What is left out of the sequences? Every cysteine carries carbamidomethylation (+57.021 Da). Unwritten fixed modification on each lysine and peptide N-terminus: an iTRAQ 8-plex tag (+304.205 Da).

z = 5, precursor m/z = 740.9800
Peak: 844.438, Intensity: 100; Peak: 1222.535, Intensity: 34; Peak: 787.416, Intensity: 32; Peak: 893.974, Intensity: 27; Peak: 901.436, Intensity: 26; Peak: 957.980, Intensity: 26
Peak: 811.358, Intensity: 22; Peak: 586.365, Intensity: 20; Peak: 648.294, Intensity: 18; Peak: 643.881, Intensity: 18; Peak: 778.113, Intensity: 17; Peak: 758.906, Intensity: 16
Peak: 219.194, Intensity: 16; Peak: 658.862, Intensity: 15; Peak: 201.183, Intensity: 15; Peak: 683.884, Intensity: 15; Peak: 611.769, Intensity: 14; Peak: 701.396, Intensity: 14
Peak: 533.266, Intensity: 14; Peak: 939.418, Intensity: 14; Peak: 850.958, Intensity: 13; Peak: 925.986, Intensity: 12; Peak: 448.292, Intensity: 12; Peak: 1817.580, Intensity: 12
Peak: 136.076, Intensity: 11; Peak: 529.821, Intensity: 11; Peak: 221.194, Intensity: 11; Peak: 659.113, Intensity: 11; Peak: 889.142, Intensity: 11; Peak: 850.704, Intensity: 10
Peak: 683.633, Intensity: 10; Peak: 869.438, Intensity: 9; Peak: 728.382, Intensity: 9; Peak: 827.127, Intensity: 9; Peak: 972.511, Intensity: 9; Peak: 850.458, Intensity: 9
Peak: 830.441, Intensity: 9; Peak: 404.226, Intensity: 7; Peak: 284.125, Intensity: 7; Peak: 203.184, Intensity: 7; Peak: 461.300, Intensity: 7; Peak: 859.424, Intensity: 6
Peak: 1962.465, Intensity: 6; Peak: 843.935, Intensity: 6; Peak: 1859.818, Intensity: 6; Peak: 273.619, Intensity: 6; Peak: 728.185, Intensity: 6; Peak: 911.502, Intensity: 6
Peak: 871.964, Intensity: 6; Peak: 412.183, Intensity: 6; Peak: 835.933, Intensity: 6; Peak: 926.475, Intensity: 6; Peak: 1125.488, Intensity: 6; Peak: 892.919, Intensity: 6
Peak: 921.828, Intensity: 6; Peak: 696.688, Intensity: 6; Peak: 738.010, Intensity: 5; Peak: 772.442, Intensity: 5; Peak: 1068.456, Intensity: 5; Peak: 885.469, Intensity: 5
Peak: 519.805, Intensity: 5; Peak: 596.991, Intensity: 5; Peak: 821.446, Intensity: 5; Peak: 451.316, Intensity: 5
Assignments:
- Imm-Y, 136.076
- int PGE, 284.125
- y4, 404.226
- int PGEQ, 412.183
- b3(2+), 448.292
- b4(2+), 529.821
- y5, 533.266
- b5(2+), 586.365
- y11(2+), 611.769
- b6(2+), 643.881
- y6, 648.294
- b7(2+), 701.396
- parent-CH4SO(5+), 728.185
- parent-CH4SO(5+) M+1, 728.382
- b8(2+), 758.906
- b13(3+), 778.113
- b9(2+), 787.416
- y7, 811.358
- b14(3+), 827.127
- b10-NH3(2+), 835.933
- b10(2+), 844.438
- y13-CH4SO(2+), 869.438
- b11-NH3(2+), 885.469
- y13-NH3(2+), 892.919
- b11(2+), 893.974
- y13(2+), 901.436
- parent(4+), 925.986
- y8, 939.418
- y14(2+), 957.980
- y9, 1068.456
- y10, 1125.488
- y11, 1222.535
Match: KSAYIDDDGNVIKM[Oxidation]PGEQYDETGAR - high
Theoretical neutral mass: 3699.8818 Da
Precursor mass error: -4.9 ppm
Matched intensity: 67%
Bonds covered: 19 of 24
Neutral mass: 3699.864 Da
Residues whose order the peaks leave open: K1-A3, T22-R25

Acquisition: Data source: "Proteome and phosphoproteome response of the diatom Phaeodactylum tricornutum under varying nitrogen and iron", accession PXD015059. Derived from Phaeodactylum tricornutum. Recorded for this sample: material: cells; fraction: fraction 2. The peptides were measured on LTQ Orbitrap Velos.